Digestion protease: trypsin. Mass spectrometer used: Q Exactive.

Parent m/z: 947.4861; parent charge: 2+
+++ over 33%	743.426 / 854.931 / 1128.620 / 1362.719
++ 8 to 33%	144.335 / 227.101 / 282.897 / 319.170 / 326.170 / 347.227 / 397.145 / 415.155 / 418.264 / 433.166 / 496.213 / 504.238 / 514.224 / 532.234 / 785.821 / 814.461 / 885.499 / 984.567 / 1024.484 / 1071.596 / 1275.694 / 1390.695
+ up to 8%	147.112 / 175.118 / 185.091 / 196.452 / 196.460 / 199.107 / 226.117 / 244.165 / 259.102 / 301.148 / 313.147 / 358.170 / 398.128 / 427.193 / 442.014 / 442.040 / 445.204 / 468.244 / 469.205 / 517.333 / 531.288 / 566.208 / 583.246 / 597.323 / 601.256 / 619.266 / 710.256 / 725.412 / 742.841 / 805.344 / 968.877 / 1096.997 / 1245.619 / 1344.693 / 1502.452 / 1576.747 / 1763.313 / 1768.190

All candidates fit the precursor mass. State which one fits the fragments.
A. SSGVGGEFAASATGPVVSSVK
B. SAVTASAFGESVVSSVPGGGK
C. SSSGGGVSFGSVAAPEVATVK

SSSGGGVSFGSVAAPEVATVK, option C. b and y ions matched in the spectrum: 2 for A, 1 for B and 15 for C.

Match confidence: 0.99
Peak assignments:
y7: 743.426
y12: 1128.620
y14: 1362.719
y9: 885.499
y8: 814.461
y13: 1275.694
y4: 418.264
y3: 347.227
b7-H2O: 514.224
internal PEV: 326.170
y11: 1071.596
y10: 984.567
b7: 532.234
internal PE: 227.101
a7: 504.238
b6: 433.166
b6-H2O: 415.155
y1: 147.112
y5: 517.333
internal SGGG: 259.102
b8-H2O: 601.256
b8: 619.266
internal PEVATV: 597.323
internal PE-CO: 199.107
y7-H2O: 725.412
internal GGVS: 301.148
b10-H2O: 805.344